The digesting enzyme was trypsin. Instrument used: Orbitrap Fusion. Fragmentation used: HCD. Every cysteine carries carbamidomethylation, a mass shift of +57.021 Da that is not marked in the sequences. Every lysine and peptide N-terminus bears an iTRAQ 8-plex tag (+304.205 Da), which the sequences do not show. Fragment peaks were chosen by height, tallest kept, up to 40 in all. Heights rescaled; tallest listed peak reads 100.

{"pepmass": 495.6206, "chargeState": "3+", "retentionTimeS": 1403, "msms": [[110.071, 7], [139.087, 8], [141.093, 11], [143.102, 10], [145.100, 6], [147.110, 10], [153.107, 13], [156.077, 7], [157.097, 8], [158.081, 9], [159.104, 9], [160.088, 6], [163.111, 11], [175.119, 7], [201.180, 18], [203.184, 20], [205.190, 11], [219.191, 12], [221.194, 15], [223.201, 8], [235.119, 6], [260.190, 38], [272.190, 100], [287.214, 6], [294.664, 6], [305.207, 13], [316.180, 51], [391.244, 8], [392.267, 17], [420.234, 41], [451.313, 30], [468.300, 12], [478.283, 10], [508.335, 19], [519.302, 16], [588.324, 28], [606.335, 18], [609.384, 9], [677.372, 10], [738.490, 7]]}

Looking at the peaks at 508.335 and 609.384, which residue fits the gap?
Difference 101.049, in line with threonine (T) (residue mass 101.048).

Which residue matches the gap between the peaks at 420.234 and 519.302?
Observed 99.068, residue mass 99.068, matched to valine (V).

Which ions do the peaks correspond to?
mz,ion
305.207,whole tag
420.234,b1
451.313,y1
508.335,y2
519.302,b2
588.324,b3-18
606.335,b3
609.384,y3
677.372,b4

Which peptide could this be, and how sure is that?
- DVSAQATGK - 99%

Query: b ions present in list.
b1, b2, b3 and b4.

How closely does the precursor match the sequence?
Compared with the calculated m/z (495.6225), the error amounts to -3.8 ppm.

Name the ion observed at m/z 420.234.
The ion b1 gives the peak at m/z 420.234; it corresponds to the first residue (D), charge 1+.

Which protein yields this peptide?
Alanine--tRNA ligase (AARS, A0A4X1ST55), residues 1015 to 1023 (shared; other genes: 1).